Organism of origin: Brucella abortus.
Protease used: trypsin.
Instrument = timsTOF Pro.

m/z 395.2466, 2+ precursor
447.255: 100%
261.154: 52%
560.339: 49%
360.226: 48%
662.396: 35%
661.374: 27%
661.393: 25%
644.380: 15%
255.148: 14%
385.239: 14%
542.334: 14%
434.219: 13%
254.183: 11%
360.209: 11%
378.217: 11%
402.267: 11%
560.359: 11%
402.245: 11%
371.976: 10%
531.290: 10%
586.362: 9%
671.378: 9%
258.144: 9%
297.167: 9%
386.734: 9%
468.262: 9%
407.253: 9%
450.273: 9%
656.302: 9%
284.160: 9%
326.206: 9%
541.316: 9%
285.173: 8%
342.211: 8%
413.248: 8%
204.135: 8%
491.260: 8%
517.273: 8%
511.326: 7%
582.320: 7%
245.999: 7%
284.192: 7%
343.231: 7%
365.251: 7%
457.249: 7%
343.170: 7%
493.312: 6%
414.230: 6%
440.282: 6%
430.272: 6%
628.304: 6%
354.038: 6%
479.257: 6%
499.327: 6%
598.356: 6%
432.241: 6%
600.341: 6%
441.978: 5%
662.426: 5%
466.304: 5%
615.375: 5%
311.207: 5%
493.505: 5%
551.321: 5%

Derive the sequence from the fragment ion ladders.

Given a precursor m/z of 395.2466 and a charge of 2+, the neutral mass equals 788.479 Da.

y series | from C-terminus | start H2O + H+ (19.018):
y2 204.135: +185.117 = a mass that would fit G + K
y3 261.154: +57.019 = G
y4 360.226: +99.072 = V
y5 447.255: +87.029 = S
y6 560.339: +113.084 = L/I
y7 661.393: +101.054 = T
Going from the last y ion to the whole peptide (MH+): 128.09 = K

b fragments, read from the N-terminus, starting with one proton (1.007):
b? 343.231: +342.224 = unidentified residues
b? 430.272: +87.041 = S
b? 586.362: +156.090 = a mass that would fit R, or G + V
Delta (MH+ - H2O - last b): 185.11 = a mass that would fit G + K

Putting the steps together: KTLSVG<185.117>. This is not a full sequence. Leu and Ile weigh the same, so both are written L.

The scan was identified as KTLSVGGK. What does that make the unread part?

185.117 = GK (calculated 185.116)
The peptide's calculated mass is 788.476 Da.

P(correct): 0.99
Labelled peaks: 204.135 [y2], 261.154 [y3], 285.173 [b6-NH3++], 326.206 [b3-NH3], 343.231 [b3], 360.226 [y4], 386.734 [precursor-NH3++], 413.248 [b4-NH3], 430.272 [b4], 447.255 [y5], 511.326 [b5-H2O], 542.334 [y6-H2O], 560.339 [y6], 586.362 [b6], 661.393 [y7]